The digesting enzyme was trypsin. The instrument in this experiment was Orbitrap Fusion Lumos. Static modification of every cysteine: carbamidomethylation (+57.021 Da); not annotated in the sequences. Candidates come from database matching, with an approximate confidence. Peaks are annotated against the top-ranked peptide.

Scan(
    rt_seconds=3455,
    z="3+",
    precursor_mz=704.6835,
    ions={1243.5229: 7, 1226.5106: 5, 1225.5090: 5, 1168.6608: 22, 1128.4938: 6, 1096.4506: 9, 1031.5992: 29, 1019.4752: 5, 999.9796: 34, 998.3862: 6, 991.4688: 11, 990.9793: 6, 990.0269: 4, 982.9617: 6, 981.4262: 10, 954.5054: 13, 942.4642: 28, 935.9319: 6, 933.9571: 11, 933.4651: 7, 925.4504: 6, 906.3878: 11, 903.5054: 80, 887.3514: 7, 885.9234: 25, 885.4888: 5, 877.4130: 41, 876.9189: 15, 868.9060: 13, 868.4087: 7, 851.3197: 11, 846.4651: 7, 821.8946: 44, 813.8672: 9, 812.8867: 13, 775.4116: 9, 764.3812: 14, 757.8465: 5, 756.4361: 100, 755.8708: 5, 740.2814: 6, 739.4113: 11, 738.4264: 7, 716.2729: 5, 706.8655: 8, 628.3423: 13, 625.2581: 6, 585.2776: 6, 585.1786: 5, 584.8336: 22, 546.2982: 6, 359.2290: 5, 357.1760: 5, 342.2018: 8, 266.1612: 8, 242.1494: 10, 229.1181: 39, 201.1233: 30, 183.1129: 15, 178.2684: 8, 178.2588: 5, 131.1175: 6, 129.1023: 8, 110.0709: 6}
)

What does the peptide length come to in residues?
It contains 17 residues.

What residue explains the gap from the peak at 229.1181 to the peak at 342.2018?
A gap of 113.0837 fits leucine or isoleucine (L/I), residue mass 113.0841.

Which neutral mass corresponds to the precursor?
M = (m/z − 1.00728) × 3 = 2111.029 Da.

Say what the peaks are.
{"y4": 546.2982, "y6 +PI": 756.4361, "y7 +F": 903.5054, "y8 +K": 1031.5992, "y9 +H": 1168.6608, "y9^2": 584.8336, "y11^2 +ED": 706.8655, "y12^2 +D": 764.3812, "y13^2 +D": 821.8946, "y14^2 +Q": 885.9234, "y15^2 +L": 942.4642, "y16^2 +D": 999.9796, "b2 +LD": 229.1181, "b3 +L": 342.2018, "y1-H2O": 129.1023, "y6-H2O": 738.4264, "y6-NH3": 739.4113, "y7-H2O": 885.4888, "y12-NH3^2": 755.8708, "y13-H2O^2": 812.8867, "y14-H2O^2": 876.9189, "y14-NH3^2": 877.4130, "y15-H2O^2": 933.4651, "y15-NH3^2": 933.9571, "y16-H2O^2": 990.9793, "y16-NH3^2": 991.4688, "a2": 201.1233, "int. LQ": 242.1494, "int. HK": 266.1612, "int. DLQ": 357.1760, "immonium H": 110.0709}

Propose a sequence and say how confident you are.
1. LDLQDDEDHKFPIRENK (0.99)

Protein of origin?
Condensin complex subunit 2 (BRN1, P38170), residues 619 to 635.